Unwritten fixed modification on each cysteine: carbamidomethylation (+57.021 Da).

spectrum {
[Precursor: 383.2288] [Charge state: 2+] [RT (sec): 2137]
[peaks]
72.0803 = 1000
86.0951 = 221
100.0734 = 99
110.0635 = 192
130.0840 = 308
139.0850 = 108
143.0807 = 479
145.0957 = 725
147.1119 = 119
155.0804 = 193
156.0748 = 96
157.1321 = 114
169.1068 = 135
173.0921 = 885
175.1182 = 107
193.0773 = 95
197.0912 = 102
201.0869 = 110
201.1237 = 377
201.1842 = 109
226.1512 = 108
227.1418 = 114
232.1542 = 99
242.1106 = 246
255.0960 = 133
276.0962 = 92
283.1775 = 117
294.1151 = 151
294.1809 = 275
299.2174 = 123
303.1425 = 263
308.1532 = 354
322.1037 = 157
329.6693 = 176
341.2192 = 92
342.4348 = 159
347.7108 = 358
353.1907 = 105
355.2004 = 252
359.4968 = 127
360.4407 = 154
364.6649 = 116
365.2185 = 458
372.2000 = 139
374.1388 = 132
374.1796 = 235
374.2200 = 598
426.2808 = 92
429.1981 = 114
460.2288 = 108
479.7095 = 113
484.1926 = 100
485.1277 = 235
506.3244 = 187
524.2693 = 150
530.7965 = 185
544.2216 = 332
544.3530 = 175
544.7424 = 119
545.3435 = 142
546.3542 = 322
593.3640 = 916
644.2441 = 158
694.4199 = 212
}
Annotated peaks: 147.1119 (y1), 294.1809 (y2), 506.3244 (y4), 593.3640 (y5), 694.4199 (y6), 347.7108 (y6++), 173.0921 (b2), 130.0840 (y1-NH3), 155.0804 (b2-H2O), 242.1106 (b3-H2O), 355.2004 (b4-H2O), 145.0957 (a2), 374.2200 (precursor-H2O++), 201.1237 (int SL), 72.0803 (immonium V), 86.0951 (immonium L/I)
Top hit: ATSLVFK (95%)
Elemental formula: C36H60N8O10 | Mass error: -0.3 ppm | Observed mass: 764.443 Da

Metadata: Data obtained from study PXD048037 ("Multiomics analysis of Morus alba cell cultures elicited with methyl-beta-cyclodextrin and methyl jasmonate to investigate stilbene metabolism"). Derived from Morus alba. Sample conditions: material: suspension culture cells; extract: total protein, phenol extraction, tryptic digest; time: 48 h. The proteins had been digested by trypsin. Fragmentation: CID; instrument: 6550 iFunnel Q-TOF LC/MS.